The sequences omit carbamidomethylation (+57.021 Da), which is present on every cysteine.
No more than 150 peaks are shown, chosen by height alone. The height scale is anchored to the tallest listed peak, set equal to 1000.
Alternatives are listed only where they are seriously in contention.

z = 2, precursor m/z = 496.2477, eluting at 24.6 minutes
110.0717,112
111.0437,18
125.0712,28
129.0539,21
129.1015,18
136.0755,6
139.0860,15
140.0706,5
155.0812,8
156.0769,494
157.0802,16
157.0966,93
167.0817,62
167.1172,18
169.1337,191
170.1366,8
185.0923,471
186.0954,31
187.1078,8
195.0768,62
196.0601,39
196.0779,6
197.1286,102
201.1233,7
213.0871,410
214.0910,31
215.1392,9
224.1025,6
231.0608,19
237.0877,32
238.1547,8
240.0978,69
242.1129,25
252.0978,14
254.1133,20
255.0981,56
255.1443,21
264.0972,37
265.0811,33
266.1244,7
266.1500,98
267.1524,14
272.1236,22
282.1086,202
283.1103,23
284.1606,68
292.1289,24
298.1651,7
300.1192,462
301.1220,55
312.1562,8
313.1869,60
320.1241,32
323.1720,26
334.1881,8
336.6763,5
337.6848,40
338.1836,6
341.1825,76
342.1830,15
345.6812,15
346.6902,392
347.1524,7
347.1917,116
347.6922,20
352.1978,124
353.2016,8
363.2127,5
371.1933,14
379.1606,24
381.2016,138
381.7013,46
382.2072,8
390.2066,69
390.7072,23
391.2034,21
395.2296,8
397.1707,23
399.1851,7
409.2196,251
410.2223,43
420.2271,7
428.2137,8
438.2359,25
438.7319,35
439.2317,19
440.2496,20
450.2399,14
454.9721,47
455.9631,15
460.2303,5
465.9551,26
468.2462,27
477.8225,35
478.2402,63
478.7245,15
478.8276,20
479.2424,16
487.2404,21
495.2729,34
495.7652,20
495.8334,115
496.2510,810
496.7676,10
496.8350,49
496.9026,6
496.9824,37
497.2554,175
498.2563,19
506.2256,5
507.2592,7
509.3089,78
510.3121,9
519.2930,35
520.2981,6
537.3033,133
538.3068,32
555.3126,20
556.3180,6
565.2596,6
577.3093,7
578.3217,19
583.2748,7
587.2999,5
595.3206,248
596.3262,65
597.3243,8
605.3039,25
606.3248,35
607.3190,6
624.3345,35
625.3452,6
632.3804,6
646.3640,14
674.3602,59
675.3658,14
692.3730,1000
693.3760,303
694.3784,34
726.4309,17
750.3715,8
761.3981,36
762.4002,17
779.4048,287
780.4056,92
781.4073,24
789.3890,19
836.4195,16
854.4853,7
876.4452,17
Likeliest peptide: DPSPVSGPVH, almost certain
Mods: none
Matched intensity: 72%
Cleavages seen: 8 of 9
Protein match: N-acetylglucosamine-1-phosphotransferase subunit gamma (GNPTG, Q9UJJ9)
Position in protein: 54-63
Precursor neutral mass: 990.481 Da
Fragment matches:
156.08  y1
255.14  y2
352.20  y3
409.22  y4
595.32  y6
298.17  y6++
692.37  y7
346.69  y7++
779.40  y8
390.21  y8++
438.73  y9++
213.09  b2
300.12  b3
397.17  b4
583.27  b6
836.42  b9
334.19  y3-H2O
478.24  y5-H2O
577.31  y6-H2O
674.36  y7-H2O
337.68  y7-H2O++
761.40  y8-H2O
381.20  y8-H2O++
195.08  b2-H2O
282.11  b3-H2O
379.16  b4-H2O
565.26  b6-H2O
185.09  a2
272.12  a3
487.24  precursor-H2O++
155.08  int. GP
169.13  int. PV-CO
187.11  int. VS
197.13  int. PV
224.10  int. SGP-H2O
242.11  int. SGP
266.15  int. SPV-H2O
284.16  int. SPV
341.18  int. PVSG
371.19  int. SPVS
438.24  int. PVSGP
468.25  int. PSPVS
537.30  int. PVSGPV
110.07  immonium H
157.08  y1 isotope
170.14  int. PV-CO isotope
186.10  a2 isotope
196.08  b2-H2O isotope
214.09  b2 isotope
267.15  int. SPV-H2O isotope
283.11  b3-H2O isotope
301.12  b3 isotope
338.18  y7-H2O++ isotope
342.18  int. PVSG isotope
347.19  y7++ isotope
347.69  y7++ 2nd isotope
353.20  y3 isotope
381.70  y8-H2O++ isotope
390.71  y8++ isotope
410.22  y4 isotope
439.23  y9++ isotope
479.24  y5-H2O isotope
538.31  int. PVSGPV isotope
596.33  y6 isotope
597.32  y6 2nd isotope
675.37  y7-H2O isotope
693.38  y7 isotope
694.38  y7 2nd isotope
762.40  y8-H2O isotope
780.41  y8 isotope
781.41  y8 2nd isotope

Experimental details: Species: Homo sapiens. Fragmented by HCD.